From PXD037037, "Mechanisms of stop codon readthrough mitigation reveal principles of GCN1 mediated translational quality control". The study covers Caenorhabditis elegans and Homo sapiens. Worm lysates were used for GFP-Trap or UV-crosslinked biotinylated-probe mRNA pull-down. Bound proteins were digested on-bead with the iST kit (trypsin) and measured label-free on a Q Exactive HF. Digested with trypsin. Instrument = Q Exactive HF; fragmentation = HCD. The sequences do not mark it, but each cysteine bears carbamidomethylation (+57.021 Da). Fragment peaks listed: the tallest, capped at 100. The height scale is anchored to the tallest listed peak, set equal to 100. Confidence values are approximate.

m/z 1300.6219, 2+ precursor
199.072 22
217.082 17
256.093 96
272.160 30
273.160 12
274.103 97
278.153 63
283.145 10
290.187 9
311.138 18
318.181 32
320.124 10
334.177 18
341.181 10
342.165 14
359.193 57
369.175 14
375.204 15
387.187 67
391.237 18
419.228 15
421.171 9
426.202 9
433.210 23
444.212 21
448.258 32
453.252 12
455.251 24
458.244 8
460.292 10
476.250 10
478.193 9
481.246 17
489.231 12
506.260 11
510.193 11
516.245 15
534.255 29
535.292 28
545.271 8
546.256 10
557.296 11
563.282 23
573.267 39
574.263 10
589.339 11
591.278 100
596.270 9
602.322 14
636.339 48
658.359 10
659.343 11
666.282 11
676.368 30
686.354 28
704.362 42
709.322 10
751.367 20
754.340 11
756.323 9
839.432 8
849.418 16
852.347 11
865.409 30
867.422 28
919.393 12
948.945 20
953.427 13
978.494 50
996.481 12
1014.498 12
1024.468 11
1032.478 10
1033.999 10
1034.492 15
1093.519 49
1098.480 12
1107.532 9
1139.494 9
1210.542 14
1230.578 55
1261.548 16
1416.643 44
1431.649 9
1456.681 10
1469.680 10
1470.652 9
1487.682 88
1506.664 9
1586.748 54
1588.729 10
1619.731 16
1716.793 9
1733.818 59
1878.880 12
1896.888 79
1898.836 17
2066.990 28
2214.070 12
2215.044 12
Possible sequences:
* DTGLFGIYFVADAHDLNDTSGIMK 0.99
Formula: C116H174N28O38S
Calculated mass: 2599.2265 Da
Measured neutral mass: 2599.229 Da
Order not fixed by the main ion series: D1-T2, D12-A13, M23-K24
Peaks accounted for:
b6	591.278
b3	274.103
b3-18	256.093
y14	1487.682
y17	1896.888
b4	387.187
y2	278.153
y16	1733.818
a4	359.193
y11	1230.578
y15	1586.748
y9	978.494
y10	1093.519
y6	636.339
y13	1416.643
b7	704.362
b6-18	573.267
internal GLF	318.181
y4	448.258
a7	676.368
internal TGL	272.160
y8	865.409
b5	534.255
y5	535.292
b8	867.422
y19	2066.990
b7-18	686.354
internal FVAD	433.210
a6	563.282
b2-18	199.072
internal LNDT	444.212
y17(2+)	948.945
y7	751.367
y3	391.237
internal GIY	334.177
internal YF	311.138
internal FGIY	481.246
b2	217.082
b8-18	849.418
internal GLFG	375.204
b5-18	516.245
internal TGLF	419.228
y19(2+)+i	1034.492
b4-18	369.175
y17-18	1878.880
y20	2214.070
b9-18	996.481
b9	1014.498
b19-18(2+)	1024.468
a5	506.260
internal YF-28	283.145
y14-18	1469.680
y19(2+)	1033.999
y20(2+)	1107.532
y14-17	1470.652
y16-17	1716.793
a8	839.432